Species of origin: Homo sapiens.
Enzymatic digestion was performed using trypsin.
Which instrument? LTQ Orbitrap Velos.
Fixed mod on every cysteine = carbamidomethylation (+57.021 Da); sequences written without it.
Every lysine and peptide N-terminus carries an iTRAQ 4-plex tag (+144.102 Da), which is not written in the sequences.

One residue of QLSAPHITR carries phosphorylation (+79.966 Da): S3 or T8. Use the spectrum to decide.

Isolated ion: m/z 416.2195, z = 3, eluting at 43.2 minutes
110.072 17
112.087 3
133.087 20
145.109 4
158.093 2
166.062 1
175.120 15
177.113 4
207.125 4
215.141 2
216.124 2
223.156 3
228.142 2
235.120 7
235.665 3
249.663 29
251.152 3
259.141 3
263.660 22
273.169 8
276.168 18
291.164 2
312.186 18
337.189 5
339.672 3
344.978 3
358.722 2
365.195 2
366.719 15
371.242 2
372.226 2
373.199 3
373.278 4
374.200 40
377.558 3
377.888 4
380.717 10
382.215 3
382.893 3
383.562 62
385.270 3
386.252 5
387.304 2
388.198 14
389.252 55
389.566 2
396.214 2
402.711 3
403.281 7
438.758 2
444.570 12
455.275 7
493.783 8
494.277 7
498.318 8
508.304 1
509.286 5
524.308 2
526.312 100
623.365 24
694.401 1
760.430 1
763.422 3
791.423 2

For y4^2 at 263.660, y5^2 at 312.186 and y3 at 389.252, S3 gives a match and placement on T8 gives none. The modification is on S3: QLS[+79.9663]APHITR.

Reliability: 0.99
Labelled peaks: y1 175.120, y2 276.168, y3 389.252, y4 526.312, y4^2 263.660, y5 623.365, y5^2 312.186, y6 694.401, b1 273.169, b2 386.252, y1-17 158.093, y2-17 259.141, y3-18 371.242, y3-17 372.226, y4-18 508.304, y4-17 509.286, y7-98 763.422, y7-98^2 382.215, y8-98^2 438.758, b3-98 455.275, b6-98 760.430, b6-98^2 380.717, precursor-98^3 383.562, int PH-28 207.125, int IT 215.141, int HI-28 223.156, int PH 235.120, int HI 251.152, imm. H 110.072, imm. R-17 112.087, intact tag 145.109